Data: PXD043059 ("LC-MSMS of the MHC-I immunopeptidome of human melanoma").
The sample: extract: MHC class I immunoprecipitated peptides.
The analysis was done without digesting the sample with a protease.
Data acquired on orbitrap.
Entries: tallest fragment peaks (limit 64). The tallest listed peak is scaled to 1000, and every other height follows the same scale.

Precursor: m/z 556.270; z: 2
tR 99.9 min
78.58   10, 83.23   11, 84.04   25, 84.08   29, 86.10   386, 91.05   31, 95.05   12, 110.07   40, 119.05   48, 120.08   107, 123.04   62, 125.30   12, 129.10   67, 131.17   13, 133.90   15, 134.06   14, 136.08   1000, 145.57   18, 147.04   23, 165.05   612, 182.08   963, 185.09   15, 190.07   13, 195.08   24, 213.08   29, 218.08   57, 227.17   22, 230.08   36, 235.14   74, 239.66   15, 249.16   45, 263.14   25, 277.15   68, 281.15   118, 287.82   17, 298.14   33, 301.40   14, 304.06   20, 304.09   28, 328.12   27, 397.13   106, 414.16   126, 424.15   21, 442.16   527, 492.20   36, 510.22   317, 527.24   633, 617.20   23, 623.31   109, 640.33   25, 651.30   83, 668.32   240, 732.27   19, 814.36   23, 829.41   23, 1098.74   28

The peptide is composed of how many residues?
9 residues long.

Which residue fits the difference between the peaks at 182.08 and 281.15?
Gap of 99.07 observed, consistent with residue mass 99.07 for valine (V).

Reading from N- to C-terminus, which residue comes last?
Tyrosine, written Y.

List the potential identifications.
* (-17.03)-QTDNIIYVY (very strong, 99%)

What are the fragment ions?
84.04 -> a1+, 86.10 -> L/I immonium, 136.08 -> Y immonium, 182.08 -> y1+, 185.09 -> a2+, 195.08 -> b2-H2O+, 213.08 -> b2+, 227.17 -> int II, 230.08 -> int DN, 249.16 -> int IY-CO, 263.14 -> y2-H2O+, 277.15 -> int IY, 281.15 -> y2+, 328.12 -> b3+, 414.16 -> a4+, 424.15 -> b4-H2O+, 442.16 -> b4+, 640.33 -> a6+, 651.30 -> b6-NH3+, 668.32 -> b6+, 814.36 -> b7-NH3+